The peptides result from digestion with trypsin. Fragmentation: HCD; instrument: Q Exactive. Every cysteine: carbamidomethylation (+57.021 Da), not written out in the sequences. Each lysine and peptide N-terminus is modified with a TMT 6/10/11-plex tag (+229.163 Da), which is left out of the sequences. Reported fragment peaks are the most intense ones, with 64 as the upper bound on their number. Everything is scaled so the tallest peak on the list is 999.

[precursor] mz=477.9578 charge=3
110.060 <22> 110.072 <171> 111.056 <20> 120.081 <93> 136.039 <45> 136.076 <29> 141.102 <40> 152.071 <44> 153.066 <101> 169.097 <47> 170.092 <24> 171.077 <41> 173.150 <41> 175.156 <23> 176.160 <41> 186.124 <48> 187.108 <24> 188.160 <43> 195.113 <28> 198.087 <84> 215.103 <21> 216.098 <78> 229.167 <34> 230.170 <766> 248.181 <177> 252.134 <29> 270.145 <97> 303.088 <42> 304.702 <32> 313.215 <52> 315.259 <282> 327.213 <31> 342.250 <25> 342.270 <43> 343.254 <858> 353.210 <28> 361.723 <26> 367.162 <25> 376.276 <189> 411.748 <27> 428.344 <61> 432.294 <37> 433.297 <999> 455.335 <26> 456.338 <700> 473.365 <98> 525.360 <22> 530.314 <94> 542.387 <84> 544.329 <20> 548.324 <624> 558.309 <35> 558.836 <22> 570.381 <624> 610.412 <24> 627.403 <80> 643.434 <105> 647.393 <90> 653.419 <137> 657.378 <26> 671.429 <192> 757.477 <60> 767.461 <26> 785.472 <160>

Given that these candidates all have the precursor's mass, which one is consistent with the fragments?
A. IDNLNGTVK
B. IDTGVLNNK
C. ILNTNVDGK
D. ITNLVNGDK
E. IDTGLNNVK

ILNTNVDGK, labeled C. Looking at matched b and y ions, we get 2 for A, 2 for B, 9 for C, 4 for D and 2 for E.

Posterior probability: 0.99
Fragment ions: y2 at 433.297; b1 at 343.254; intact tag at 230.170; b2 at 456.338; b3 at 570.381; y3 at 548.324; a1 at 315.259; b4 at 671.429; y1 at 376.276; b5 at 785.472; b4-H2O at 653.419; a4 at 643.434; y3-H2O at 530.314; y4 at 647.393; NT-H2O internal at 198.087; a3 at 542.387; NT internal at 216.098; a2 at 428.344; a5 at 757.477; b5-H2O at 767.461; VD-CO internal at 187.108; VD internal at 215.103